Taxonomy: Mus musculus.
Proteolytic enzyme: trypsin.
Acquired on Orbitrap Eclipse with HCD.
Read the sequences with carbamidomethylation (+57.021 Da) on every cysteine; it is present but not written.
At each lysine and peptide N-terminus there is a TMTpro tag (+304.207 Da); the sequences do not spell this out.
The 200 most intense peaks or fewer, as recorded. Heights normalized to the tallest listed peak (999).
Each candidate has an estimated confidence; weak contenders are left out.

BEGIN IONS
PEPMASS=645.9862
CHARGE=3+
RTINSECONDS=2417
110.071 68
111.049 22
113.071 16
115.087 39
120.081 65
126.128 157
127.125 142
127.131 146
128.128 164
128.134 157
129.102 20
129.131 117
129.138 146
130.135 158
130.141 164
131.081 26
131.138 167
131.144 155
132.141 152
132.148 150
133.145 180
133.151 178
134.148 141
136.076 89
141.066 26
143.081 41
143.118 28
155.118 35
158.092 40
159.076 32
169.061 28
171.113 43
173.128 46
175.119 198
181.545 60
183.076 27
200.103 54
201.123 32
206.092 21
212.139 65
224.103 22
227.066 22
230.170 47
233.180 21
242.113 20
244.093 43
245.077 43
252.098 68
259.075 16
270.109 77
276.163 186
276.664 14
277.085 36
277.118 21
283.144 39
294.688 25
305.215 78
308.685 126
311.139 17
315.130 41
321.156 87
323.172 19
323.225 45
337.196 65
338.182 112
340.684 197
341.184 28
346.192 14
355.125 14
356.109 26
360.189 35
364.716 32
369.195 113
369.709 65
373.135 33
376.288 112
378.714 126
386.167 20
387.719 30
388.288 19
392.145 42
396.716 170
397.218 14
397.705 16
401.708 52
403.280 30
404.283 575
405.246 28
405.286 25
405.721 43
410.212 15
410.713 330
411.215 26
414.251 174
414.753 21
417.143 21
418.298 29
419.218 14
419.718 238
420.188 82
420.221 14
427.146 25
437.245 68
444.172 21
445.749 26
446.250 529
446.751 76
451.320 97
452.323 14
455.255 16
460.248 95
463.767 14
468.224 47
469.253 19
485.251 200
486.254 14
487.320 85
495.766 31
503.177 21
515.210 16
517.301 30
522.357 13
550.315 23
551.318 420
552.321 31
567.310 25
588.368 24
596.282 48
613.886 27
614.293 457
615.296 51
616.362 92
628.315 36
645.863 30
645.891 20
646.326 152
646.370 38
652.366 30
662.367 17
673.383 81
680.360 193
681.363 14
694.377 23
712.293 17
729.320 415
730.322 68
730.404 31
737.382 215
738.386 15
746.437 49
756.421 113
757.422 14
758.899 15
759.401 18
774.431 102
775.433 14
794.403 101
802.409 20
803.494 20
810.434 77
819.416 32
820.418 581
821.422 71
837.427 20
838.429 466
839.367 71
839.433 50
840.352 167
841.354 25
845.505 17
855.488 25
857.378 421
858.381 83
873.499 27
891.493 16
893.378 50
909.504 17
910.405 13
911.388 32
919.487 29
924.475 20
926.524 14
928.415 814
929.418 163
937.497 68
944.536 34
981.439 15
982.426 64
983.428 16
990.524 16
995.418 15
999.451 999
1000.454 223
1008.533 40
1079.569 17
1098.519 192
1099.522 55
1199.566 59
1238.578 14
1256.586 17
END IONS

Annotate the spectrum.
mz,ion
175.119,y1 +R
338.182,y2 +Y
485.251,y3 +F
614.293,y4 +E
729.320,y5 +D
857.378,y6 +Q
928.415,y7 +A
999.451,y8 +A
1098.519,y9 +V
1199.566,y10 +T
1256.586,y11 +G
404.283,b1 +V
551.318,b2 +M[Oxidation]
680.360,b3 +E
737.382,b4 +G
838.429,b5 +T
937.497,b6 +V
1008.533,b7 +A
1079.569,b8 +A
158.092,y1-NH3
321.156,y2-NH3
468.224,y3-NH3
596.282,y4-H2O
712.293,y5-NH3
839.367,y6-H2O
840.352,y6-NH3
420.188,y6-H2O++
910.405,y7-H2O
911.388,y7-NH3
981.439,y8-H2O
982.426,y8-NH3
1238.578,y11-H2O
487.320,b2-CH4SO
616.362,b3-CH4SO
673.383,b4-CH4SO
774.431,b5-CH4SO
820.418,b5-H2O
873.499,b6-CH4SO
919.487,b6-H2O
944.536,b7-CH4SO
990.524,b7-H2O
376.288,a1
652.366,a3
810.434,a5
909.504,a6
115.087,int. AA-CO
131.081,int. GT-CO
141.066,int. GT-H2O
143.081,int. AA
143.118,int. VA-CO
159.076,int. GT
171.113,int. VA
173.128,int. TV-CO
200.103,int. AQ
201.123,int. TV
227.066,int. DE-H2O
244.093,int. QD
245.077,int. DE
259.075,int. M[Oxidation]E-H2O
277.085,int. M[Oxidation]E
277.118,int. EF
283.144,int. FY-CO
311.139,int. FY
315.130,int. AQD
355.125,int. QDE-H2O
373.135,int. QDE
386.167,int. AAQD
392.145,int. DEF
444.172,int. AQDE
120.081,Imm-F
136.076,Imm-Y
305.215,tag ion
126.128,reporter
127.125,reporter
127.131,reporter
128.128,reporter
128.134,reporter
129.131,reporter
129.138,reporter
130.135,reporter
130.141,reporter
131.138,reporter
131.144,reporter
132.141,reporter
132.148,reporter
133.145,reporter
133.151,reporter
134.148,reporter
405.286,b1 isotope
486.254,y3 isotope
552.321,b2 isotope
615.296,y4 isotope
681.363,b3 isotope
730.322,y5 isotope
738.386,b4 isotope
775.433,b5-CH4SO isotope
821.422,b5-H2O isotope
839.433,b5 isotope
841.354,y6-NH3 isotope
858.381,y6 isotope
929.418,y7 isotope
983.428,y8-NH3 isotope
1000.454,y8 isotope
1099.522,y9 isotope

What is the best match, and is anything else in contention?
VM[Oxidation]EGTVAAQDEFYR
Conf.: 99%

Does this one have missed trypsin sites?
None were missed.